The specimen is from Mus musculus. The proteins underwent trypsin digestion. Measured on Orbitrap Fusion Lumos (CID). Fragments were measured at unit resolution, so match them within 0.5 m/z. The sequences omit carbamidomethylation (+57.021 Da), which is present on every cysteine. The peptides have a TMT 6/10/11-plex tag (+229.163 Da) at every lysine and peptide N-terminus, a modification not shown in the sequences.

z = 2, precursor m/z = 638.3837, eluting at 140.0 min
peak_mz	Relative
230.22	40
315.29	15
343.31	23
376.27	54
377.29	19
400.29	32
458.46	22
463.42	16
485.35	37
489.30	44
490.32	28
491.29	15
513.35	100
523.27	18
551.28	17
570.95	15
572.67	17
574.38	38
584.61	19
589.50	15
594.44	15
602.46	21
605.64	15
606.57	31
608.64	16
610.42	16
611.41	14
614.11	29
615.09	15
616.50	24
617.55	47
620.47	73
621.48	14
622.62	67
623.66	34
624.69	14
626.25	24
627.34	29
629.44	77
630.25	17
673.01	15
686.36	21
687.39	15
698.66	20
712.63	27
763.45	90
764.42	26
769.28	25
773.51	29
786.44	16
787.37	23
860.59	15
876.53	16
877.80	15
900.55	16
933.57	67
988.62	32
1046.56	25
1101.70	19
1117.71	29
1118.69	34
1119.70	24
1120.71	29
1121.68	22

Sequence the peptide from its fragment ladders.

Precursor neutral mass is 1274.753 Da (m/z 638.3837, charge state 2+).

Series: y; read from: C-terminus; start: water plus a proton (19.018):
y? 763.45: +744.43 = a gap (residues unknown)
y? 876.53: +113.08 = L/I
y? 933.57: +57.04 = G
Last y ion to MH+: 342.19 = L/I with the terminal +229.16

b series from the N-terminal end, starting value H+ (1.007):
b1 343.31: +342.30 = L/I with the terminal +229.16
b2 400.29: +56.98 = G
b3 513.35: +113.06 = L/I
b4 610.42: +97.07 = P
b5 773.51: +163.09 = Y
b6 860.59: +87.08 = S
b7 988.62: +128.03 = Q
b8 1101.70: +113.08 = L/I
From the final b ion to the full peptide (MH+, water subtracted): 156.05 = R

Result: LGLPYSQLR, 1274.755 Da (calculated). The masses do not tell L from I, so that choice is not read from the ladders.

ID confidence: almost certain, 99%
Peak annotations: 315.29 = a1, 343.31 = b1, 400.29 = b2, 485.35 = a3, 513.35 = b3, 610.42 = b4, 629.44 = parent-H2O++, 763.45 = y6, 764.42 = y6 M+1, 773.51 = b5, 860.59 = b6, 876.53 = y7, 933.57 = y8, 988.62 = b7, 1101.70 = b8